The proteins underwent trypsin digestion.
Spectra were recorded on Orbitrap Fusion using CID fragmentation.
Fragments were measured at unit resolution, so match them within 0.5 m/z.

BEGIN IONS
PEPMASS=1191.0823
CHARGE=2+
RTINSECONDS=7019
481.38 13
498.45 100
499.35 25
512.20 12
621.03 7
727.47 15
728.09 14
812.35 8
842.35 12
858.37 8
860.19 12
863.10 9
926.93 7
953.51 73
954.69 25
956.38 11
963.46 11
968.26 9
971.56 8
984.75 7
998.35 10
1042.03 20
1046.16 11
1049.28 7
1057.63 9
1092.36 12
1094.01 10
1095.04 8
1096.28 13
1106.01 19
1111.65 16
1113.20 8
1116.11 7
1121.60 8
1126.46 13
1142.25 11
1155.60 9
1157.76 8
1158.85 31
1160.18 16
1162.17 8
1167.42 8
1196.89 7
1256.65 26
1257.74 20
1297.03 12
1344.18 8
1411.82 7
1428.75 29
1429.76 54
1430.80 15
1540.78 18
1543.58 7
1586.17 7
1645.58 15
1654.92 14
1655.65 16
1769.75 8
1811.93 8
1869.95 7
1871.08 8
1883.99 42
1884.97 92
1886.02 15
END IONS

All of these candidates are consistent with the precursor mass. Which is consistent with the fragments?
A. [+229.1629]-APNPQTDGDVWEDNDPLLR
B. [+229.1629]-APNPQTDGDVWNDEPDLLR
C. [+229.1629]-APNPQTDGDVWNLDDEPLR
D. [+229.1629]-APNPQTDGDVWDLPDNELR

Candidate A: [+229.1629]-APNPQTDGDVWEDNDPLLR.

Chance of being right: 99%
Peak annotations:
498.45: y4
727.47: y6
842.35: y7
971.56: y8
1157.76: y9
1256.65: y10
1428.75: y12
1869.95: y16
953.51: b7
1654.92: b13
1883.99: b15
481.38: y4-NH3
1411.82: y12-NH3
499.35: y4 M+1
954.69: b7 M+1
1257.74: y10 M+1
1871.08: y16 M+1